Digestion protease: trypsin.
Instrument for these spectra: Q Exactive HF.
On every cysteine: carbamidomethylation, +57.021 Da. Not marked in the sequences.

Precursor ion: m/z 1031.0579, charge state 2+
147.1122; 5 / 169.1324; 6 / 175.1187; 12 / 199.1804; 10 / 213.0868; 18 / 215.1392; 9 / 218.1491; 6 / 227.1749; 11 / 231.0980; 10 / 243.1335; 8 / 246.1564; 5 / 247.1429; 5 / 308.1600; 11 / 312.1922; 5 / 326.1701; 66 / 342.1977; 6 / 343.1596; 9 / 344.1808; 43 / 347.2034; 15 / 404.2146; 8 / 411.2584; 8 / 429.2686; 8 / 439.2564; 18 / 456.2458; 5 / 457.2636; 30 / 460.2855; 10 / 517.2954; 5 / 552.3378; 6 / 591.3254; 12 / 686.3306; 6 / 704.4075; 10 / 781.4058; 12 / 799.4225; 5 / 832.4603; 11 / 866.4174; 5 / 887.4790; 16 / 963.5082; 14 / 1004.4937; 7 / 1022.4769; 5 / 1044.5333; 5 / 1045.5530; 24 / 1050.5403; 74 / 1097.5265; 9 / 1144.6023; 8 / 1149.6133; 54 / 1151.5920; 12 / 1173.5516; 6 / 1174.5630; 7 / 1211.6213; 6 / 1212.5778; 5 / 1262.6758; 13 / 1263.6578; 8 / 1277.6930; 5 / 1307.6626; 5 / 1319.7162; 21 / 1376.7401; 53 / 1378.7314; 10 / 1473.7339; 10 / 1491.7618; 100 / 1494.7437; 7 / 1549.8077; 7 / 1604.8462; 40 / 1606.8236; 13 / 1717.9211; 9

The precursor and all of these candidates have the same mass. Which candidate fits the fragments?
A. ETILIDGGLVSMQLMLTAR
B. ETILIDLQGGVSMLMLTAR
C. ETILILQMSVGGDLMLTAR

Best fit: A

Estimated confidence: 99%
Fragment annotation: y1 (175.12), y2 (246.16), y3 (347.20), y4 (460.29), y5 (591.33), y6 (704.41), y7 (832.46), y8 (963.51), y9 (1050.54), y10 (1149.61), y11 (1262.68), y12 (1319.72), y13 (1376.74), y14 (1491.76), y15 (1604.85), y16 (1717.92), b2 (231.10), b3 (344.18), b4 (457.26), b8 (799.42), y14-H2O (1473.73), b2-H2O (213.09), b3-H2O (326.17), b4-H2O (439.26), b5-H2O (552.34), b8-H2O (781.41), b12-H2O (1211.62), a4 (429.27), internal-IL-CO (199.18), internal-TI (215.14), internal-IL (227.17), internal-IDGG (343.16)